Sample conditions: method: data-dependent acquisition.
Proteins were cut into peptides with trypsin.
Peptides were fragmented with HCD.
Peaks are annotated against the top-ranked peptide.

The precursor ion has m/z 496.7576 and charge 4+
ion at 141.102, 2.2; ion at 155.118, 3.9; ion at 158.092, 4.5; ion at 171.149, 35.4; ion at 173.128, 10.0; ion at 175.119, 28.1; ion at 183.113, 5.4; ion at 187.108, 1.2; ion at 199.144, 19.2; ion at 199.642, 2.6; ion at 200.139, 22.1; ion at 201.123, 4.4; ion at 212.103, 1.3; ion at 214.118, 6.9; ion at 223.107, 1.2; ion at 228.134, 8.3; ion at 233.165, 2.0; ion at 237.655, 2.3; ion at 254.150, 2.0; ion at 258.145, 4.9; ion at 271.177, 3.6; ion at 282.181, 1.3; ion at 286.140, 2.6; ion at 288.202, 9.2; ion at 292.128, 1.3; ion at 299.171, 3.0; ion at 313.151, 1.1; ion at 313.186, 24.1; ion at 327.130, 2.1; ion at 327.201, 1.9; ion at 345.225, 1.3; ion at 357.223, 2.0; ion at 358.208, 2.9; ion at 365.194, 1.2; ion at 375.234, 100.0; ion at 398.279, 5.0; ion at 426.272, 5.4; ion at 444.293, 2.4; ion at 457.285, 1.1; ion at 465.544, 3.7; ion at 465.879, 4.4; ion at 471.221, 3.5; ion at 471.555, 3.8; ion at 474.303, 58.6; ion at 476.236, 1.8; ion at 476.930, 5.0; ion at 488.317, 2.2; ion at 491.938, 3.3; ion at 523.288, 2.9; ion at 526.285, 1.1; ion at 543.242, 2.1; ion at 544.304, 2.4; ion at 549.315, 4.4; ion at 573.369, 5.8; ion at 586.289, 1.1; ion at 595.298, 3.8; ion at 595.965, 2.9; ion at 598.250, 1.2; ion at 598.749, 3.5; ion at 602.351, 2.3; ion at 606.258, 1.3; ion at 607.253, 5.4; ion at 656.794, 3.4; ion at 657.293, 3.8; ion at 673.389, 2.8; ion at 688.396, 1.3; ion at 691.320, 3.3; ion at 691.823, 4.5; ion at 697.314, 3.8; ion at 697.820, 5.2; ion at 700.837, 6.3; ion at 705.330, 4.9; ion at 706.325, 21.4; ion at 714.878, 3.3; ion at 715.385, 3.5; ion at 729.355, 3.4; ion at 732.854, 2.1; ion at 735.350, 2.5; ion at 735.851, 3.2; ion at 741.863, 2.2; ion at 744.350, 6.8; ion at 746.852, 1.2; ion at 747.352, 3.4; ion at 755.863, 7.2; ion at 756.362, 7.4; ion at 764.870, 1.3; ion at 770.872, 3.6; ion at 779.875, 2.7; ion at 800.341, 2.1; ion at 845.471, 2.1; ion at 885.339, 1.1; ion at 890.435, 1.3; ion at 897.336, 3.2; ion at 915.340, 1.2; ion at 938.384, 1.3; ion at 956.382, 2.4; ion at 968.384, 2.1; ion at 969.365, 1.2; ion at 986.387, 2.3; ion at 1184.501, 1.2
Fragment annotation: 158.092 [y1-NH3], 171.149 [a2], 173.128 [int. SI-CO], 175.119 [y1], 183.113 [int. SI-H2O], 187.108 [int. VS], 199.144 [b2], 200.139 [int. NI-CO], 201.123 [int. SI], 212.103 [int. PN], 214.118 [int. VN], 228.134 [int. NI], 237.655 [y4²⁺], 271.177 [y2-NH3], 288.202 [y2], 292.128 [int. YQ], 299.171 [int. NIA], 313.186 [b3], 327.201 [int. VNI], 357.223 [y3-H2O], 358.208 [y3-NH3], 375.234 [y3], 398.279 [a4], 426.272 [b4], 474.303 [y4], 573.369 [y5], 700.837 [y12²⁺], 735.350 [y13-H2O²⁺], 735.851 [y13-H2O²⁺ 13C], 744.350 [y13²⁺], 770.872 [y14-H2O²⁺], 779.875 [y14²⁺]
Likeliest peptide: VVNIASYQVSPNDVVSIR with an aluminium ion in place of three protons (+23.958 Da); the site is not settled (confidence 90%)